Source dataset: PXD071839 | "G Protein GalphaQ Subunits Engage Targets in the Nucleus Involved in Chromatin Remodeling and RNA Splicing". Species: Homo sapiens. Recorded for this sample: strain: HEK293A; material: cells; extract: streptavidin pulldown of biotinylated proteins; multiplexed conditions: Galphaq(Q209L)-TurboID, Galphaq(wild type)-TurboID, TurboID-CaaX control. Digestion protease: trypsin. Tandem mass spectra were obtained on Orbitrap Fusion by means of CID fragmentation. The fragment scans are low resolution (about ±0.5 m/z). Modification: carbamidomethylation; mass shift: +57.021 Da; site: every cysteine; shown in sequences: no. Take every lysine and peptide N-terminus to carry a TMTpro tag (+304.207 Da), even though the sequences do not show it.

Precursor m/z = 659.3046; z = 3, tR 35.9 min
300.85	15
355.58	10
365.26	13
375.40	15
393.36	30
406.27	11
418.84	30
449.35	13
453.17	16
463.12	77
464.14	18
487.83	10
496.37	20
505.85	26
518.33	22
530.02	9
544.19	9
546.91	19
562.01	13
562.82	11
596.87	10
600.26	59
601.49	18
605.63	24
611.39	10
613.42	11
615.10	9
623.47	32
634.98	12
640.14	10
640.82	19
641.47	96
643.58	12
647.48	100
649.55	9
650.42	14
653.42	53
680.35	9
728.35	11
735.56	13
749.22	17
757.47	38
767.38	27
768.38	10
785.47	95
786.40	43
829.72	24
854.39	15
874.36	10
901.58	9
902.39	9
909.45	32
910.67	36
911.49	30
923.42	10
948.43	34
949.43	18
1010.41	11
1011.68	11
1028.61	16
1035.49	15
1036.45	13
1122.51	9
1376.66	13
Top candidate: GSSSGSSSSYGQHGSGSR [0.99]
Mods: only the fixed ones; Formula: C71[13C]7H123N25[15N]2O33; Precursor mass error: -1.6 ppm; Intensity explained: 54%; Bond coverage: 14 of 17; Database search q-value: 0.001; Protein: Hornerin (HRNR, Q86YZ3); Measured neutral mass: 1974.892 Da
Assigned peaks: 300.85: y6++, 393.36: y8++, 406.27: y4, 449.35: b2, 463.12: y5, 464.14: y5 isotope, 505.85: b9-H2O++, 518.33: y10++ or b3-H2O, 562.01: y11++, 600.26: y6, 605.63: y12++, 623.47: b4, 653.42: p-H2O+++, 680.35: b5, 728.35: y7, 757.47: b13++, 767.38: b6, 768.38: b6 isotope, 785.47: y8, 786.40: y8 isotope, 829.72: b15++, 854.39: b7, 901.58: b17++, 923.42: b8-H2O, 948.43: y9, 949.43: y9 isotope, 1028.61: b9, 1035.49: y10, 1122.51: y11, 1376.66: b12